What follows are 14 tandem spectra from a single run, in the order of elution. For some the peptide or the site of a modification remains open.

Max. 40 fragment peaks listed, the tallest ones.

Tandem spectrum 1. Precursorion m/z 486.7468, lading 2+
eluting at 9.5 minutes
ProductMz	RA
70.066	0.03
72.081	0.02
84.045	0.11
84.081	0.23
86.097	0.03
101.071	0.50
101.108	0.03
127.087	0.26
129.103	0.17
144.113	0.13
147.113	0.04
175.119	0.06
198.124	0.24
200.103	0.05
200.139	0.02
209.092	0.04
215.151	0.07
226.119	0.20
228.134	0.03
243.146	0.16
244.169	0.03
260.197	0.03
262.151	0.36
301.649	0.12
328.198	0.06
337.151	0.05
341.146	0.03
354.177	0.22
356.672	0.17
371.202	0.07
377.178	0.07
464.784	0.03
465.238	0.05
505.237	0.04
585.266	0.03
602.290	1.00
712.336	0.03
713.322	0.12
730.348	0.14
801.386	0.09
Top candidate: K[+43.0058]AQPQDSR (85%)
Fragment matches: {"imm(P)": 70.066, "imm(Q-NH3)": 84.045, "imm(Q)": 101.071, "a1": 144.113, "y1": 175.119, "int AQ": 200.103, "a2": 215.151, "b2-NH3": 226.119, "b2": 243.146, "y2": 262.151, "y5²⁺": 301.649, "int PQD": 341.146, "b3-NH3": 354.177, "y6-H2O²⁺": 356.672, "b3": 371.202, "y3": 377.178, "y4": 505.237, "y5-NH3": 585.266, "y5": 602.290, "y6-H2O": 712.336, "y6-NH3": 713.322, "y6": 730.348, "y7": 801.386}

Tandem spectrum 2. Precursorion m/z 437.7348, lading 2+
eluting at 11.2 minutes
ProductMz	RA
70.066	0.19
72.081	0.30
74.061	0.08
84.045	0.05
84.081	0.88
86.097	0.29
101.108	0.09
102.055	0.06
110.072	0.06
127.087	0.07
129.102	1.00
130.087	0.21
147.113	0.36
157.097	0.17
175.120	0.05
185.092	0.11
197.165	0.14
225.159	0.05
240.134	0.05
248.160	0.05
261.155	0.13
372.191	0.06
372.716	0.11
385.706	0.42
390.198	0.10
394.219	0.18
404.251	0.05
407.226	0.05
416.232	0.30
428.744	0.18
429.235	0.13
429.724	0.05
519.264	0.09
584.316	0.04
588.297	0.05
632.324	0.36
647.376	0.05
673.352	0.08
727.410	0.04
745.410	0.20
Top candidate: SPK[+43.0058]DGTVK (75%); or [+43.0058]-SPKDGTVK (5%)
These differ only in where the modification sits.
Fragment matches (top candidate): {"imm(P)": 70.066, "imm(V)": 72.081, "imm(T)": 74.061, "imm(K-NH3)": 84.081, "imm(K)": 101.108, "y1-H2O": 129.102, "y1-NH3": 130.087, "y1": 147.113, "a2": 157.097, "b2": 185.092, "y7-NH3²⁺": 385.706, "y7²⁺": 394.219, "y4": 404.251, "y6-NH3": 673.352}

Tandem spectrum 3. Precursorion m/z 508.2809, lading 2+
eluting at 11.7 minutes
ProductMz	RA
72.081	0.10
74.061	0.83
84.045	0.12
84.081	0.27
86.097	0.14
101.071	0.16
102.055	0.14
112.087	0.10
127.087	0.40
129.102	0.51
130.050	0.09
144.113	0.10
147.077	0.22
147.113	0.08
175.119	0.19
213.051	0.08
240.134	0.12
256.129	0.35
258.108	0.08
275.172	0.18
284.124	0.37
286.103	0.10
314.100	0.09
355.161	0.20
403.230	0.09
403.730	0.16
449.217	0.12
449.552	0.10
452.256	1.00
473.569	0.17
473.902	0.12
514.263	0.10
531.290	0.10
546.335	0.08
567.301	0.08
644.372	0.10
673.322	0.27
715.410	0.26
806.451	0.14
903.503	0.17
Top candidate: K[+43.0058]EALQQKQ (70%)
Fragment matches: {"imm(E-H2O)": 84.045, "imm(K-NH3)": 84.081, "imm(L/I)": 86.097, "imm(Q)": 101.071, "imm(E)": 102.055, "y1-NH3": 130.050, "a1": 144.113, "y1": 147.077, "y2": 275.172, "b2-NH3": 284.124, "b3-NH3": 355.161, "y3": 403.230, "y4-NH3": 514.263, "y4": 531.290, "y5": 644.372, "y6": 715.410}

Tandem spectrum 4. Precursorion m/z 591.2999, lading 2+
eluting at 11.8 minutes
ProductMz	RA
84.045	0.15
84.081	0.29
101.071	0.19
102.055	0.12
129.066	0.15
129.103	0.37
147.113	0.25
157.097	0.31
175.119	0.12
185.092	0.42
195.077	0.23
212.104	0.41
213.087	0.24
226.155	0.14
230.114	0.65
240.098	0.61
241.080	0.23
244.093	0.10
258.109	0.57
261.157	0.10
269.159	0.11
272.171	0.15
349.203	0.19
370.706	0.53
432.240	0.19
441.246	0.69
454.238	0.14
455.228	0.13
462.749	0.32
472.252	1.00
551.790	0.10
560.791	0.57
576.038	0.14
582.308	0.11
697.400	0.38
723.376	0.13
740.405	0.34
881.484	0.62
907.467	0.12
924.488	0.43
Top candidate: QEPSPK[+43.0058]PNNK (85%)
Fragment matches: {"imm(E-H2O)": 84.045, "imm(K-NH3)": 84.081, "a1": 101.071, "imm(E)": 102.055, "y1-H2O": 129.103, "y1": 147.113, "int PS-CO": 157.097, "int PS": 185.092, "int PN": 212.104, "a2": 230.114, "b2-H2O": 240.098, "b2-NH3": 241.080, "b2": 258.109, "y2": 261.157, "int PK[+43.0058]": 269.159, "y6²⁺": 370.706, "y8-NH3²⁺": 454.238, "y4-NH3": 455.228, "y8²⁺": 462.749, "y4": 472.252, "y6-NH3": 723.376, "y6": 740.405, "y8-NH3": 907.467, "y8": 924.488}

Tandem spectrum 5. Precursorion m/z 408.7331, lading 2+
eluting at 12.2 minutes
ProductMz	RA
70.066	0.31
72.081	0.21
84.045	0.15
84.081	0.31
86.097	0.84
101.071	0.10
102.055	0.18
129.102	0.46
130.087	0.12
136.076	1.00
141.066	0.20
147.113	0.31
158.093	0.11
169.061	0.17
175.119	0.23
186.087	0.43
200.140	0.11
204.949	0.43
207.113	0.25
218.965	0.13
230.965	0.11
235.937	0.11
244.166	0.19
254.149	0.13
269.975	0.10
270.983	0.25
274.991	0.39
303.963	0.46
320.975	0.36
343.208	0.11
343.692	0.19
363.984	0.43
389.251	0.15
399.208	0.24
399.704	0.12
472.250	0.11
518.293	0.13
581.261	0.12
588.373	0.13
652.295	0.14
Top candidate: ANLEK[+43.0058]AK (85%)
Fragment matches: {"imm(E-H2O)": 84.045, "imm(K-NH3)": 84.081, "imm(L/I)": 86.097, "imm(E)": 102.055, "y1-H2O": 129.102, "y1-NH3": 130.087, "y1": 147.113, "a2": 158.093, "b2-NH3": 169.061, "b2": 186.087, "y2-H2O": 200.140, "y3": 389.251, "y4": 518.293}

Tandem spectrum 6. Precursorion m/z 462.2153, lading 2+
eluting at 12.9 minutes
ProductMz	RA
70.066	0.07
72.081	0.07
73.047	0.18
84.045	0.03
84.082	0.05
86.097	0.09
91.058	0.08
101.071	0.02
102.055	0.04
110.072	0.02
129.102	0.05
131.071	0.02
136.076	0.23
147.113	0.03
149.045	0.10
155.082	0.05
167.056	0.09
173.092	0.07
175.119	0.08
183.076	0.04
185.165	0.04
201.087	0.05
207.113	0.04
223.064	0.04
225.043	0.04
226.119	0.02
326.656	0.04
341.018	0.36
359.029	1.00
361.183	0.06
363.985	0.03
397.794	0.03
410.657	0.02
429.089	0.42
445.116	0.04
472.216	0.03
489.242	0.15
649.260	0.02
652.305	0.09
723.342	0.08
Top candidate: EAAYQE[+57.0215]R (90%)
Fragment matches: {"imm(E-H2O)": 84.045, "imm(Q)": 101.071, "a1": 102.055, "imm(Y)": 136.076, "a2": 173.092, "y1": 175.119, "b2-H2O": 183.076, "b2": 201.087, "y4²⁺": 326.656, "y2": 361.183, "y3-NH3": 472.216, "y3": 489.242, "y4": 652.305, "y5": 723.342}

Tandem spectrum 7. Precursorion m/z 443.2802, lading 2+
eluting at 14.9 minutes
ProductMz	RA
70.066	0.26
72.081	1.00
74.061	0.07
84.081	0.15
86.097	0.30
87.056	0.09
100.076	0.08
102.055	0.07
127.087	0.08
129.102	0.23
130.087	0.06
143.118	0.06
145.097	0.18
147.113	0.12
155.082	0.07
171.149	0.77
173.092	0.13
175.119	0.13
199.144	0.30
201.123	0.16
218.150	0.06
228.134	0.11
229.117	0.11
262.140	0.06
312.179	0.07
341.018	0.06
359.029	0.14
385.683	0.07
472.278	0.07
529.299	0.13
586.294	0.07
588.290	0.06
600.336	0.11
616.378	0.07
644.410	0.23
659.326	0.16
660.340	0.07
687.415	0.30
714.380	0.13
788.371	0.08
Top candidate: VVAGAK[+43.0058]VAK (90%)
Fragment matches: {"imm(V)": 72.081, "imm(K-NH3)": 84.081, "y1-H2O": 129.102, "y1-NH3": 130.087, "y1": 147.113, "a2": 171.149, "b2": 199.144, "y2-NH3": 201.123, "y2": 218.150, "int VAG": 228.134, "y6": 616.378, "y7": 687.415}

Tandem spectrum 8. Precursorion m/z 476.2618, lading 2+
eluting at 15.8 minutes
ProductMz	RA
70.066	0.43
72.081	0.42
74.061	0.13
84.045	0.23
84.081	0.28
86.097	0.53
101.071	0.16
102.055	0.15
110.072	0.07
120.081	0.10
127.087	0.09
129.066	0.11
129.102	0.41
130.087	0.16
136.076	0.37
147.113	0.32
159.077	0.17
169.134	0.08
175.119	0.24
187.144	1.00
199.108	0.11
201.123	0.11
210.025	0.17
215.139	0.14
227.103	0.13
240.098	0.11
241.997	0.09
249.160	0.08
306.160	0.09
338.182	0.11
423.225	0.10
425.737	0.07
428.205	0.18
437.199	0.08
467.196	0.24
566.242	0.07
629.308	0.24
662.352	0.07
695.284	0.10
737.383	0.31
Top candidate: TIE[+57.0215]KFEK (50%); or TIEK[+57.0215]FEK (5%)
These differ only in where the modification sits.
Fragment matches (top candidate): {"a1": 74.061, "imm(E-H2O)": 84.045, "imm(K-NH3)": 84.081, "imm(L/I)": 86.097, "imm(E)": 102.055, "imm(F)": 120.081, "y1-H2O": 129.102, "y1-NH3": 130.087, "y1": 147.113, "a2": 187.144, "b2": 215.139, "y3": 423.225, "y6²⁺": 425.737, "y5": 737.383}

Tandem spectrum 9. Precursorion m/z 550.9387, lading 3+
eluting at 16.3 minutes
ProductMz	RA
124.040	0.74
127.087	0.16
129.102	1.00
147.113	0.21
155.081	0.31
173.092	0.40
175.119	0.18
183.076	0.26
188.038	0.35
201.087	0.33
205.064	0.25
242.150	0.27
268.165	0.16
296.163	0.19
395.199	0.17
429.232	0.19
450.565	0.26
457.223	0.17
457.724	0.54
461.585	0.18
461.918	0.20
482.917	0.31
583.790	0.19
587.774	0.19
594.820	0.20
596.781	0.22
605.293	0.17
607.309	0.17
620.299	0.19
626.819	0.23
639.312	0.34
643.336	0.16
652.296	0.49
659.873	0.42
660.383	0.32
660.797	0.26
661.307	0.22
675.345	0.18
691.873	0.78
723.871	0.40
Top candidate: EALQEKEEQK[+43.0058]TM[+15.9949]K (25%); or EALQEK[+43.0058]EEQKTM[+15.9949]K (15%)
These differ only in where the modification sits.
Fragment matches (top candidate): {"y1-H2O": 129.102, "y1": 147.113, "a2": 173.092, "b2-H2O": 183.076, "b2": 201.087, "b3-H2O": 296.163, "y3": 395.199, "y9-NH3²⁺": 596.781, "y9²⁺": 605.293, "b10-NH3²⁺": 620.299, "y10-NH3²⁺": 660.797}

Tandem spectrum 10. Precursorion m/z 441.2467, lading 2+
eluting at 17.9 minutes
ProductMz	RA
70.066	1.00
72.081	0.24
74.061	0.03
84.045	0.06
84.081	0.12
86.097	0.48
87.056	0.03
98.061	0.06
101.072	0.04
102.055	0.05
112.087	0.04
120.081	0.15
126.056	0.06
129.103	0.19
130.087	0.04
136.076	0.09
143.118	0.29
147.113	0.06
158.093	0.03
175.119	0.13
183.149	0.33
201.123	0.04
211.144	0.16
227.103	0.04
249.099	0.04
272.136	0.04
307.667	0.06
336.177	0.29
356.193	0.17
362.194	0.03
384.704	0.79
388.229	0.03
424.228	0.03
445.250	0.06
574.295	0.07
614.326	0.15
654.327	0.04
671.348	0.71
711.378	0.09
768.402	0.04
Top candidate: LPPE[+57.0215]VNR (70%)
Fragment matches: {"imm(P)": 70.066, "imm(V)": 72.081, "imm(L/I)": 86.097, "imm(N)": 87.056, "imm(R-NH3)": 112.087, "y1-NH3": 158.093, "y1": 175.119, "a2": 183.149, "b2": 211.144, "y2-NH3": 272.136, "y5²⁺": 336.177, "y6²⁺": 384.704, "y3": 388.229, "y4": 574.295, "y5-NH3": 654.327, "y5": 671.348, "y6": 768.402}

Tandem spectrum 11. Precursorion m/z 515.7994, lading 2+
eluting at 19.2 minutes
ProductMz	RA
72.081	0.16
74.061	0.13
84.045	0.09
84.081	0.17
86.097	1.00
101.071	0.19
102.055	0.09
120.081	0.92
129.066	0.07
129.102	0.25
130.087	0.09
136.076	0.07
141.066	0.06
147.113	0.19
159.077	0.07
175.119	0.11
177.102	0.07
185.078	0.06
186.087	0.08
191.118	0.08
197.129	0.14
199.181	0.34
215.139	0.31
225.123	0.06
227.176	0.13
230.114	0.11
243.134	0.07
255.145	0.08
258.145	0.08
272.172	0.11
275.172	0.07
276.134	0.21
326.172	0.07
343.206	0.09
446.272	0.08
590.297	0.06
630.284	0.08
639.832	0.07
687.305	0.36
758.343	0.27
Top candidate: ELTQIK[+43.0058]QK (75%)
Fragment matches: {"imm(T)": 74.061, "imm(E-H2O)": 84.045, "imm(K-NH3)": 84.081, "imm(L/I)": 86.097, "imm(Q)": 101.071, "a1": 102.055, "y1-H2O": 129.102, "y1-NH3": 130.087, "y1": 147.113, "a2": 215.139, "b2-H2O": 225.123, "b2": 243.134, "y2-NH3": 258.145, "y2": 275.172, "b3-H2O": 326.172, "y3": 446.272}

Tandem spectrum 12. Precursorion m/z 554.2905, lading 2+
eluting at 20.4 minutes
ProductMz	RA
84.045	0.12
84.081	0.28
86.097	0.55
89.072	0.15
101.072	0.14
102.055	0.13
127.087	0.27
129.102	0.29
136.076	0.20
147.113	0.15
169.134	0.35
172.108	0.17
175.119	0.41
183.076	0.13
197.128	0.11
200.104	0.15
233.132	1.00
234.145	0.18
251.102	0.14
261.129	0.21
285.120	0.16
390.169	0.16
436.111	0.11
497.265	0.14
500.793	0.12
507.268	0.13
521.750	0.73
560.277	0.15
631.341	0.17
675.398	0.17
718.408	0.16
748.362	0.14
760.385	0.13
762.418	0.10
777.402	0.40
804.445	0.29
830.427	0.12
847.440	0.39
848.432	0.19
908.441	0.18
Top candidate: M[+15.9949]IEAIK[+43.0058]ESK (50%)
Fragment matches: {"imm(E-H2O)": 84.045, "imm(K-NH3)": 84.081, "imm(L/I)": 86.097, "imm(E)": 102.055, "y1-H2O": 129.102, "y1": 147.113, "b2-CH4SO": 197.128, "a2": 233.132, "y2": 234.145, "b2": 261.129, "b3": 390.169, "y6": 718.408, "y7-NH3": 830.427}

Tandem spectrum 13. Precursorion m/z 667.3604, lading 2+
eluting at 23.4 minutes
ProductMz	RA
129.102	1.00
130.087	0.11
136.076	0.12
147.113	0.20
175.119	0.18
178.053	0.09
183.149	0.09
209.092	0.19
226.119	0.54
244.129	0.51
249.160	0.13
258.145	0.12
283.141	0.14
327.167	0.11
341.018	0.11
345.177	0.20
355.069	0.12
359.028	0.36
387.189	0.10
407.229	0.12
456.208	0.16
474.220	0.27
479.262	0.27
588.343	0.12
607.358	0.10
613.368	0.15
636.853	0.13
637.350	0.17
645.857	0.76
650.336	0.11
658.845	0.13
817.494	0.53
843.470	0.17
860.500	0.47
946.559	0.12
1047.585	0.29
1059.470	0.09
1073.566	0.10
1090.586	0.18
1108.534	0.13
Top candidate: DKTEPIK[+43.0058]GFQK (75%)
Fragment matches: {"y1-H2O": 129.102, "y1-NH3": 130.087, "y1": 147.113, "b2-H2O": 226.119, "b2": 244.129, "y2-NH3": 258.145, "b3-H2O": 327.167, "b3": 345.177, "b4-H2O": 456.208, "b4": 474.220, "y4": 479.262, "parent-NH3²⁺": 658.845, "y7-NH3": 843.470, "y7": 860.500, "y9-NH3": 1073.566, "y9": 1090.586}

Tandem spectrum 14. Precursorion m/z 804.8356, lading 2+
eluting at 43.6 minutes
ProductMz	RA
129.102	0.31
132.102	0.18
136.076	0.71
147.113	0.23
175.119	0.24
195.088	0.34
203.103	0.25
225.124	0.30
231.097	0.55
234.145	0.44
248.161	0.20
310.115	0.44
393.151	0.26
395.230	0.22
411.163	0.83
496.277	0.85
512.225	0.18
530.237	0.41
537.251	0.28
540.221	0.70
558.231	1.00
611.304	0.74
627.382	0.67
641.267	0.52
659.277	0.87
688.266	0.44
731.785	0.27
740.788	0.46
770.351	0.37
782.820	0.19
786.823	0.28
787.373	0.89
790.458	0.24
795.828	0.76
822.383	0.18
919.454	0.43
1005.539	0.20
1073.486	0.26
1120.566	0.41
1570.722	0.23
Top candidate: S[+79.9663]LYDDLGVETSDSK (45%); or SLY[+79.9663]DDLGVETSDSK (20%)
These differ only in where the modification sits.
Fragment matches (top candidate): {"y1-H2O": 129.102, "imm(Y)": 136.076, "y1": 147.113, "y2": 234.145, "y5": 537.251, "parent-H2O²⁺": 795.828, "y8": 822.383}

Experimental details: Biological source: Homo sapiens. The study asks how the long non-coding RNA LINC00955 suppresses colorectal cancer growth. Biotinylated LINC00955 RNA was used as a bait in an RNA pull-down from colorectal cancer cell lysate, and the bound proteins were identified by mass spectrometry. A negative control probe (antisense LINC00955) was run alongside. Recorded for this sample: treatment: bait: biotinylated LINC00955 RNA probe. Digestion enzyme: trypsin. Which instrument and fragmentation? Q Exactive HF and HCD.